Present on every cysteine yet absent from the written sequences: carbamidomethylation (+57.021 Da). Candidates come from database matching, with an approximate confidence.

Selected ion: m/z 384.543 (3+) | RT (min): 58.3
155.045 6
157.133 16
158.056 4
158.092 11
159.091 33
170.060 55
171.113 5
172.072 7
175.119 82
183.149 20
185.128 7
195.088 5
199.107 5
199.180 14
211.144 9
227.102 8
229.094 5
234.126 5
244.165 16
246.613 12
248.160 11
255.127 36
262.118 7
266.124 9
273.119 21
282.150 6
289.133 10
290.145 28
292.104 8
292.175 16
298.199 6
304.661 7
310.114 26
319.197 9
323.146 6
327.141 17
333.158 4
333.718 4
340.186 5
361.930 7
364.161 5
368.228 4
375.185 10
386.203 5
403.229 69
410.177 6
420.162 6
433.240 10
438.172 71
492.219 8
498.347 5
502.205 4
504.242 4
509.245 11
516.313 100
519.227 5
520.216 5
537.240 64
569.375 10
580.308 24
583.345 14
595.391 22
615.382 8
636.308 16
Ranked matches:
#1 DGHQVVLIDR 0.99
Bond coverage: 7 of 9
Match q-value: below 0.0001
Protein's organism: Ruegeria pomeroyi
Measured neutral mass: 1150.607 Da
Residues whose order the peaks leave open: D1-H3
Annotation:
155.045 6 b2-H2O
157.133 16 none
158.056 4 none
158.092 11 y1-NH3
159.091 33 none
170.060 55 none
171.113 5 none
172.072 7 none
175.119 82 y1
183.149 20 none
185.128 7 none
195.088 5 GH internal
199.107 5 none
199.180 14 none
211.144 9 none
227.102 8 none
229.094 5 none
234.126 5 none
244.165 16 none
246.613 12 none
248.160 11 none
255.127 36 none
262.118 7 none
266.124 9 HQ internal
273.119 21 y2-NH3
282.150 6 none
289.133 10 none
290.145 28 y2
292.104 8 b3-H2O
292.175 16 none
298.199 6 none
304.661 7 none
310.114 26 b3
319.197 9 none
323.146 6 GHQ internal
327.141 17 none
333.158 4 none
333.718 4 none
340.186 5 none
361.930 7 none
364.161 5 none
368.228 4 none
375.185 10 none
386.203 5 y3-NH3
403.229 69 y3
410.177 6 a4
420.162 6 b4-H2O
433.240 10 none
438.172 71 b4
492.219 8 none
498.347 5 none
502.205 4 none
504.242 4 none
509.245 11 a5
516.313 100 y4
519.227 5 b5-H2O
520.216 5 b5-NH3
537.240 64 b5
569.375 10 none
580.308 24 none
583.345 14 none
595.391 22 none
615.382 8 y5
636.308 16 b6

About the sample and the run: The study's record names Alteromonas macleodii and Ruegeria pomeroyi DSS-3. Proteins were proteolysed with trypsin. Acquisition was done on Orbitrap Fusion.